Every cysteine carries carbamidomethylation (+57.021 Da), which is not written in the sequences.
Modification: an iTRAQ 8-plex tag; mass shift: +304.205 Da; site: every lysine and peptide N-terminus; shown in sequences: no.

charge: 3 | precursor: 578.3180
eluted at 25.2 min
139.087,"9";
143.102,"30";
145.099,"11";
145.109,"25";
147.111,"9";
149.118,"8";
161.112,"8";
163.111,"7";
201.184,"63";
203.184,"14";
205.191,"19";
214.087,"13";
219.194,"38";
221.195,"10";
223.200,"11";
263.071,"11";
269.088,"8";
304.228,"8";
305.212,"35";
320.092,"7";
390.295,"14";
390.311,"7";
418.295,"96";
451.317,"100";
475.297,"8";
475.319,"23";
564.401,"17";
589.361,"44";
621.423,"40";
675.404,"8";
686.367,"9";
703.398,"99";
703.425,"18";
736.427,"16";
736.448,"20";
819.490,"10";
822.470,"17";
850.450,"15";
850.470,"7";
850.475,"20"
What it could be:
- IGNNFM[Oxidation]DGLK | very high, 99%
Formula: C62[13C]14H125N19[15N]2O22S
Calculated monoisotopic mass: 1731.9439 Da
Mass error: -6.8 ppm
Share of listed intensity explained: 57%
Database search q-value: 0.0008
Organism: Felis catus
Observed mass: 1731.932 Da
Order not fixed by the main ion series: none
Ion assignments:
139.087,"9" (?);
143.102,"30" (?);
145.099,"11" (?);
145.109,"25" (?);
147.111,"9" (?);
149.118,"8" (?);
161.112,"8" (?);
163.111,"7" (?);
201.184,"63" (?);
203.184,"14" (?);
205.191,"19" (?);
214.087,"13" (?);
219.194,"38" (?);
221.195,"10" (?);
223.200,"11" (?);
263.071,"11" (M[Oxidation]D internal);
269.088,"8" (?);
304.228,"8" (?);
305.212,"35" (whole tag);
320.092,"7" (M[Oxidation]DG internal);
390.295,"14" (?);
390.311,"7" (?);
418.295,"96" (b1+);
451.317,"100" (y1+);
475.297,"8" (?);
475.319,"23" (b2+);
564.401,"17" (y2+);
589.361,"44" (b3+);
621.423,"40" (y3+);
675.404,"8" (a4+);
686.367,"9" (?);
703.398,"99" (b4+);
703.425,"18" (?);
736.427,"16" (?);
736.448,"20" (y4+);
819.490,"10" (y5-CH4SO+);
822.470,"17" (?);
850.450,"15" (?);
850.470,"7" (?);
850.475,"20" (b5+)

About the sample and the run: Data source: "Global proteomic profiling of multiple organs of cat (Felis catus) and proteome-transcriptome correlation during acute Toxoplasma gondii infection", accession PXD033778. The origin of the sample is Felis catus. Conditions of this sample: time: 7 days post-infection. The proteins were cleaved with trypsin. Analysis was carried out on TripleTOF 5600.